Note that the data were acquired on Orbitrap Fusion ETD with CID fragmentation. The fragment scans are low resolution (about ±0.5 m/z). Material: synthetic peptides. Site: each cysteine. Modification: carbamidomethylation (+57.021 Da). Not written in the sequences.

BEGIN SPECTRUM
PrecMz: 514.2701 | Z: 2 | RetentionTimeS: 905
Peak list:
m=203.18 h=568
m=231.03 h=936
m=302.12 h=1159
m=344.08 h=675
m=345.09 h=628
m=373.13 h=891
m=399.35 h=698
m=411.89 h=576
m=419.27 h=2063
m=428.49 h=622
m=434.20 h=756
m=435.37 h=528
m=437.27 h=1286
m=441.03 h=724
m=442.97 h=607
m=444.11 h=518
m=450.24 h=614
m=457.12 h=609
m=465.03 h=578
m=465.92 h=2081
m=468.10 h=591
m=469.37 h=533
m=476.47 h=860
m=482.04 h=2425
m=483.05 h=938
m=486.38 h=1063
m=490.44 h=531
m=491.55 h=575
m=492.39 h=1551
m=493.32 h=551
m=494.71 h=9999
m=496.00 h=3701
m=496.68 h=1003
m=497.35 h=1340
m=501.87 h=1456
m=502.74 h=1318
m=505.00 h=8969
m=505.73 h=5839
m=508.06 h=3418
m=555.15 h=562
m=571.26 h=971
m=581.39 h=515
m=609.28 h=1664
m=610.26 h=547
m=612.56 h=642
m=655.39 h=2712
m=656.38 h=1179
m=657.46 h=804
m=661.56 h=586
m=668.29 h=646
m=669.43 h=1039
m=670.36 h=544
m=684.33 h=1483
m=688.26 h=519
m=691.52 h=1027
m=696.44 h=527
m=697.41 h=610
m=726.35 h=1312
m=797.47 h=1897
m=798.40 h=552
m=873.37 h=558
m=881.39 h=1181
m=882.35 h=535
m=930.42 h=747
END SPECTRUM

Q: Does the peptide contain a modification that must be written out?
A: No, there is none to report.

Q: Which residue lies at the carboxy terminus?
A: Lysine (K).

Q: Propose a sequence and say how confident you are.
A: PGFAHVSGQK (confidence 0.99)

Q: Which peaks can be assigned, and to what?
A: 419.27 [y4] | 655.39 [y6] | 726.35 [y7] | 873.37 [y8] | 437.27 [y8^2] | 930.42 [y9] | 465.92 [y9^2] | 302.12 [b3] | 373.13 [b4] | 609.28 [b6] | 696.44 [b7] | 881.39 [b9] | 668.29 [a7] | 505.00 [parent-18^2] | 610.26 [b6 13C] | 656.38 [y6 13C] | 882.35 [b9 13C]

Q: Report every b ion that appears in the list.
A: b3, b4, b6, b7 and b9.

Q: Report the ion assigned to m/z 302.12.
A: The ion observed at m/z 302.12 is b3. It represents the first 3 residues (PGF), charge 1+.